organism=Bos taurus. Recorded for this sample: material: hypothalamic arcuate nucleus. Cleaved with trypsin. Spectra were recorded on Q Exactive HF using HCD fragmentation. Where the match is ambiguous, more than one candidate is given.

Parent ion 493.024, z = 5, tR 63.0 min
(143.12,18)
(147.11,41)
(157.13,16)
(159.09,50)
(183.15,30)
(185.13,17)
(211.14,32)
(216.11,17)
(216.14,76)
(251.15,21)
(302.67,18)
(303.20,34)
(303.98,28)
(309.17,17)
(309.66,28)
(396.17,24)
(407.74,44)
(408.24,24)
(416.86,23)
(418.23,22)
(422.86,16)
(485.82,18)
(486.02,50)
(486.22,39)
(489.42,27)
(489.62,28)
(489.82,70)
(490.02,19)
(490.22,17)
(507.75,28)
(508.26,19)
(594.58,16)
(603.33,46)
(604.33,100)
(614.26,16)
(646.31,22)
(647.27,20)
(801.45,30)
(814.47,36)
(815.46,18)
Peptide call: QFHLHWGSSDDHGSEHSVDGVK - 0.90
Chemical formula: C106H149N33O36 | Share of listed intensity explained: 44% | From protein: Carbonic anhydrase 3 (CA3, Q3SZX4) | Protein positions: 92-113 | Organism: Bos taurus | Neutral mass: 2460.084 Da | Order taken from the database: Q1-S8, S9-D10, D11-H12, G13-H16, S17-V18, G20-V21
What each peak is: y6 at 604.33; parent-NH3 5+ 13C at 489.82; Imm-W at 159.09; y1 at 147.11; y3 at 303.20; y10 2+ at 507.75; parent-NH3 5+ at 489.62; parent-H2O 5+ at 489.42; b3-NH3 at 396.17; b5-NH3 at 646.31; y4 at 418.23; b11-NH3 2+ at 647.27; parent-NH3 5+ 13C2 at 490.02; y6 2+ at 302.67; y14 3+ at 490.22; y12 3+ at 422.86